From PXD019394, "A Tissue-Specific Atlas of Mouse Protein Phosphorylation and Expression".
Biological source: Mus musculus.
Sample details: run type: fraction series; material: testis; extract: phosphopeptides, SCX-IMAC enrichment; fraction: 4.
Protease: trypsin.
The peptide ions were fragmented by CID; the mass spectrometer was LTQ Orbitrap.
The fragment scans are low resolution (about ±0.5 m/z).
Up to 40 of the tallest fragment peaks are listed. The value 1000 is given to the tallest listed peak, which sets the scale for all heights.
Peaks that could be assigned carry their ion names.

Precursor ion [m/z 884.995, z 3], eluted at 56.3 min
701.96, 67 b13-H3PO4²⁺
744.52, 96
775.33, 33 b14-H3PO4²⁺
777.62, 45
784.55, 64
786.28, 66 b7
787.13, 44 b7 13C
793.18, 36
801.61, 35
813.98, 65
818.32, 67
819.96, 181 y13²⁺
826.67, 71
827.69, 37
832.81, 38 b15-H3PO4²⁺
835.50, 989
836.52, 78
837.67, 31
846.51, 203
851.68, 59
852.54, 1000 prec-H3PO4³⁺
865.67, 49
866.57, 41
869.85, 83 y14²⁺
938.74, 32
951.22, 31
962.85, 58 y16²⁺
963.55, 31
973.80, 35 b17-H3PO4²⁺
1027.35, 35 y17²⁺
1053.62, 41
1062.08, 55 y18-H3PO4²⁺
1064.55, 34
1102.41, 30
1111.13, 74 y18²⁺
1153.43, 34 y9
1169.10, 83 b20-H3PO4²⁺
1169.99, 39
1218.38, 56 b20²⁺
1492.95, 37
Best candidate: FGDIS(+79.97)EGEVDHSFFDS(+79.97)DFEDAK
How sure: very strong, 98%
Formula: C110H151N25O48P2 | Bond coverage: 8 of 21 | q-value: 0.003 | Protein match: Cilia- and flagella-associated protein 97 (Cfap97, Q6ZPR1) | Neutral mass: 2651.963 Da